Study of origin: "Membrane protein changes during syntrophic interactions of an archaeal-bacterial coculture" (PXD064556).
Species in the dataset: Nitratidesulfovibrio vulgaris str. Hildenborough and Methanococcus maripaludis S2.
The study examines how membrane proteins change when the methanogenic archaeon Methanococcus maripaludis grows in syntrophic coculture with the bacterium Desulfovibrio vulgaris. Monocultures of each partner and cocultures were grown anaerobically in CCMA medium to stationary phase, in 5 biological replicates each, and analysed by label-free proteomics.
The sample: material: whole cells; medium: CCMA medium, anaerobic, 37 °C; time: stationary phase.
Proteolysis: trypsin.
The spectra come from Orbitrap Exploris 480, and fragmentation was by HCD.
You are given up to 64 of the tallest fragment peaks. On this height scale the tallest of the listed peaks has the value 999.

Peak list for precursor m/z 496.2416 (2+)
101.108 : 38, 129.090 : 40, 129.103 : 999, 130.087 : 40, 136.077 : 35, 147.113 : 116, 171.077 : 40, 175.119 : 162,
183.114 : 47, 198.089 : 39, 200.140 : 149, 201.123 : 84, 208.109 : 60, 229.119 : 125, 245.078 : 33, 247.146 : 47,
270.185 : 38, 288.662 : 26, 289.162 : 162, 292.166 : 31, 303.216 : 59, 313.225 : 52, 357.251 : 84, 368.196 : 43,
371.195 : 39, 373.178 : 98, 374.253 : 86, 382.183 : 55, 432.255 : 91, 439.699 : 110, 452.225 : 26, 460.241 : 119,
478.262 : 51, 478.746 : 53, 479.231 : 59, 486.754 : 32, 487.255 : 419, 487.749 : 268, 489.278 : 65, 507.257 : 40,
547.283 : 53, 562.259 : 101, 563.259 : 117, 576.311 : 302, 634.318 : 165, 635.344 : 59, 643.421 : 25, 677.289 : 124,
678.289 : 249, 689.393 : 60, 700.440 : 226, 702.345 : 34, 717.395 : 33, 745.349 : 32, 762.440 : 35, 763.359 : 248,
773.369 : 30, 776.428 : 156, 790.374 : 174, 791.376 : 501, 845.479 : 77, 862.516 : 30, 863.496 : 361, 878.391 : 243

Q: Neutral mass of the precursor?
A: (m/z − 1.00728) × 2 = 990.469 Da.

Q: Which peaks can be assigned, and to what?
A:
175.119 → y1
303.216 → y2
432.255 → y3
547.283 → y4
634.318 → y5
763.359 → y6
382.183 → y6++
878.391 → y7
439.699 → y7++
229.119 → b2
745.349 → y6-H2O
373.178 → y6-H2O++
201.123 → a2
101.108 → imm. K

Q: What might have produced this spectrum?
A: LDESDEKR
Probability correct: 99%
Likely interfering peptide: KYGGTKPLK, charge 2, m/z 496.30; its peaks: y1 147.113, b2 292.166, y3 357.251, b5 507.257, y7 700.440, y8 863.496